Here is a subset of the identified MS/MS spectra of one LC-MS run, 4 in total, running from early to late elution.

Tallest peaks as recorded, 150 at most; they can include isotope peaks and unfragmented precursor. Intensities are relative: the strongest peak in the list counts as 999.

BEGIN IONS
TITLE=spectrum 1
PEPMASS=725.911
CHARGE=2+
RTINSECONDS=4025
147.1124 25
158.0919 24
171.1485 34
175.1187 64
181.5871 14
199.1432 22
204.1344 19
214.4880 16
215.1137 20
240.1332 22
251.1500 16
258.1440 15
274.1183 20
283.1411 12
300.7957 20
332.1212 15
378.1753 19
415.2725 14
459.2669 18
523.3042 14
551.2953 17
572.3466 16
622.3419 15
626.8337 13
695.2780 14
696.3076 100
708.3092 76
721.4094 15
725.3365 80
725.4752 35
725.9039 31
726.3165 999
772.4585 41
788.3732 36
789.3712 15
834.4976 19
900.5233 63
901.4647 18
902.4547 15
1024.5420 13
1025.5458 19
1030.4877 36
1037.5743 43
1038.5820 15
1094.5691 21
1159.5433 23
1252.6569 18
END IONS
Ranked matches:
1. VVSQHQSLLGNIR (prob. 99%)
Fragment matches: 158.0919 (y1-NH3), 171.1485 (a2), 175.1187 (y1), 199.1432 (b2), 459.2669 (y4), 551.2953 (b5), 572.3466 (y5), 626.8337 (y11++), 725.9039 (parent++), 772.4585 (y7), 900.5233 (y8), 1037.5743 (y9), 1038.5820 (y9 isotope), 1252.6569 (y11)

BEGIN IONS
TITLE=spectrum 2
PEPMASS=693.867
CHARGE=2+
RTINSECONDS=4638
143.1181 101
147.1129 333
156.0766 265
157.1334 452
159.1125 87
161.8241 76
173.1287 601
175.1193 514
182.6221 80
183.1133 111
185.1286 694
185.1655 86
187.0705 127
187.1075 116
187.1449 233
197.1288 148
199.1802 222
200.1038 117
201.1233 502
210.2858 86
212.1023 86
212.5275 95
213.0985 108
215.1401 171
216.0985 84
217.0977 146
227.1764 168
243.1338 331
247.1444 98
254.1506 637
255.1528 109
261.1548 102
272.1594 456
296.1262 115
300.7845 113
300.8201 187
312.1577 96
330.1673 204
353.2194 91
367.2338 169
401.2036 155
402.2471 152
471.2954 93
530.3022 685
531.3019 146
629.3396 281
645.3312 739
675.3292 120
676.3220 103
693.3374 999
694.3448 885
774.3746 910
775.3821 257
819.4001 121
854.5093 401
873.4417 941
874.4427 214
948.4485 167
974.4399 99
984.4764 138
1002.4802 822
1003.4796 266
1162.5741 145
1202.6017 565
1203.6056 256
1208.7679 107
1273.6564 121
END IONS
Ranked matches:
1. IASLEVEN(deam)QNLR (prob. 95%)
Fragment matches: 157.1334 (a2), 173.1287 (internal SL-CO), 175.1193 (y1), 183.1133 (internal SL-H2O), 185.1286 (b2), 201.1233 (internal SL), 215.1401 (internal LE-CO), 243.1338 (internal LE), 254.1506 (b3-H2O), 255.1528 (b3-H2O isotope), 272.1594 (b3), 312.1577 (internal SLE-H2O), 330.1673 (internal SLE), 367.2338 (b4-H2O), 401.2036 (internal ASLE), 402.2471 (y3), 530.3022 (y4), 531.3019 (y4 isotope), 645.3312 (y5), 774.3746 (y6), 775.3821 (y6 isotope), 873.4417 (y7), 874.4427 (y7 isotope), 984.4764 (y8-H2O), 1002.4802 (y8), 1003.4796 (y8 isotope), 1202.6017 (y10), 1203.6056 (y10 isotope)

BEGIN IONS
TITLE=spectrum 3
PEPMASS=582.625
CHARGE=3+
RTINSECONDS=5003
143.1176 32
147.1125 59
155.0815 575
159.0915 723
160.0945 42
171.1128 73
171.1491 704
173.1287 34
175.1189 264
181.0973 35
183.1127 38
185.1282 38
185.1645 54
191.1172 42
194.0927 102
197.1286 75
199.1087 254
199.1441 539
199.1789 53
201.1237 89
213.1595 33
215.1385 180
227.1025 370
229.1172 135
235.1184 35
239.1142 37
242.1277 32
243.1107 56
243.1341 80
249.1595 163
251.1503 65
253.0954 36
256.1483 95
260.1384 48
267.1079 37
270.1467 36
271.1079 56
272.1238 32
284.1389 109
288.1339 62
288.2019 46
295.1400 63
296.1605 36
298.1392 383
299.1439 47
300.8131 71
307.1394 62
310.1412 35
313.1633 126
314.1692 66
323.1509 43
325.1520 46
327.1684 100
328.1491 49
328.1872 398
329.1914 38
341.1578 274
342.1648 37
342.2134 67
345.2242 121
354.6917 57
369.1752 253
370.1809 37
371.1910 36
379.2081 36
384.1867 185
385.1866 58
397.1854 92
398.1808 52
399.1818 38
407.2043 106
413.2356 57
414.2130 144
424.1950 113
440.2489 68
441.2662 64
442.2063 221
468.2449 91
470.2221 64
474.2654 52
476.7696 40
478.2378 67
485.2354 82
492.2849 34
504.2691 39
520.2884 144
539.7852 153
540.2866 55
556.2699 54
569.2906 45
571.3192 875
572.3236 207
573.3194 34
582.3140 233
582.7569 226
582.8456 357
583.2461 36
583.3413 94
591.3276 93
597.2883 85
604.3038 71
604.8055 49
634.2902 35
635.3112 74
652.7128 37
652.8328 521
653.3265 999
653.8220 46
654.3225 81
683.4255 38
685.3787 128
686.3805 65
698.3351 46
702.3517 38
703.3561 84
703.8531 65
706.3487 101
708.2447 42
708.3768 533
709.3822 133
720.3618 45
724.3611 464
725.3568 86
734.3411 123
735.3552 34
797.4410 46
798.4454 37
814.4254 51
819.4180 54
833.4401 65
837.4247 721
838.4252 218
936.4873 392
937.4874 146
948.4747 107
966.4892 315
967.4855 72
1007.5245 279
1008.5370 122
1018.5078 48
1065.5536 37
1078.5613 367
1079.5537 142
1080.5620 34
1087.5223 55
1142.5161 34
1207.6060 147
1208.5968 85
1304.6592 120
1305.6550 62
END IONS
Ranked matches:
1. GPWTPEAAVEHPEAVR (prob. 99%)
Fragment matches: 143.1176 (internal AV-CO), 155.0815 (b2), 159.0915 (imm(W)), 160.0945 (imm(W) isotope), 171.1128 (internal AV), 175.1189 (y1), 181.0973 (internal TP-H2O), 199.1087 (internal TP), 201.1237 (internal VE-CO), 227.1025 (internal PE), 229.1172 (internal VE), 235.1184 (internal HP), 239.1142 (internal EH-CO), 260.1384 (internal WT-CO), 267.1079 (internal EH), 272.1238 (internal EAA), 284.1389 (internal PW), 288.1339 (internal WT), 298.1392 (internal PEA), 299.1439 (internal PEA isotope), 310.1412 (internal TPE-H2O), 313.1633 (a3), 323.1509 (b3-H2O), 328.1491 (internal TPE), 341.1578 (b3), 342.1648 (b3 isotope), 345.2242 (y3), 354.6917 (y6++), 369.1752 (internal PEAA), 370.1809 (internal PEAA isotope), 371.1910 (internal EAAV), 385.1866 (internal PWT), 414.2130 (a4), 424.1950 (b4-H2O), 442.2063 (b4), 468.2449 (internal PEAAV), 474.2654 (y4), 504.2691 (y9++), 539.7852 (y10++), 540.2866 (y10++ isotope), 571.3192 (y5), 572.3236 (y5 isotope), 597.2883 (internal PEAAVE), 604.3038 (y11++), 604.8055 (y11++ isotope), 652.8328 (y12++), 703.3561 (y13++), 703.8531 (y13++ isotope), 708.3768 (y6), 709.3822 (y6 isotope), 837.4247 (y7), 838.4252 (y7 isotope), 936.4873 (y8), 937.4874 (y8 isotope), 1007.5245 (y9), 1078.5613 (y10), 1207.6060 (y11), 1304.6592 (y12), 1305.6550 (y12 isotope)

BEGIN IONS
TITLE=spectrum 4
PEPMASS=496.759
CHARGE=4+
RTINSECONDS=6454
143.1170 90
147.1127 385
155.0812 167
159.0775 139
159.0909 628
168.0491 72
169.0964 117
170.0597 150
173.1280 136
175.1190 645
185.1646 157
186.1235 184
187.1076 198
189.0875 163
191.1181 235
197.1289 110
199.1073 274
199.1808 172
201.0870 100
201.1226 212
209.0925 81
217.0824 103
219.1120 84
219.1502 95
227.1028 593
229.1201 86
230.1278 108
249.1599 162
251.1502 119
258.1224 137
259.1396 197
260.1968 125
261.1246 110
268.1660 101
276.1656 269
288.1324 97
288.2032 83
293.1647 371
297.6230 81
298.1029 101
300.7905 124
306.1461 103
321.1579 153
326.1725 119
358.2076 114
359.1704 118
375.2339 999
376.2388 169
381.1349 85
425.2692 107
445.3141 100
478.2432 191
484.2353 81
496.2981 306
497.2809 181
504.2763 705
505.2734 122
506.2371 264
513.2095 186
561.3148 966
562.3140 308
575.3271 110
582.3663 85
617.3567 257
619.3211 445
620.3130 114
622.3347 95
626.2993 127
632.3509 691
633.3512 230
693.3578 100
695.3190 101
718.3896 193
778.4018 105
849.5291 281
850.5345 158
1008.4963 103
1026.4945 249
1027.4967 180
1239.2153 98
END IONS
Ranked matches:
1. EKNHIADFAPEVAWVTR at M+1 (prob. 99%)
Fragment matches: 159.0909 (imm(W)), 175.1190 (y1), 259.1396 (y2-NH3), 276.1656 (y2), 326.1725 (internal PEV), 358.2076 (y3-NH3), 375.2339 (y3), 376.2388 (y3 isotope), 478.2432 (b8++), 561.3148 (y4), 562.3140 (y4 isotope), 622.3347 (b5), 632.3509 (y5), 633.3512 (y5 isotope), 693.3578 (b6), 1008.4963 (b9-H2O), 1026.4945 (b9), 1027.4967 (b9 isotope)

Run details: The sample under study is from Rattus norvegicus. Sample conditions: strain: Sprague-Dawley; material: liver; treatment: none (standard diet alone); dose: 0 mg/kg body weight; medium: standard diet; time: 12 weeks. The digestion used trypsin. The fragmentation method was HCD, and the measurements were made on Q Exactive.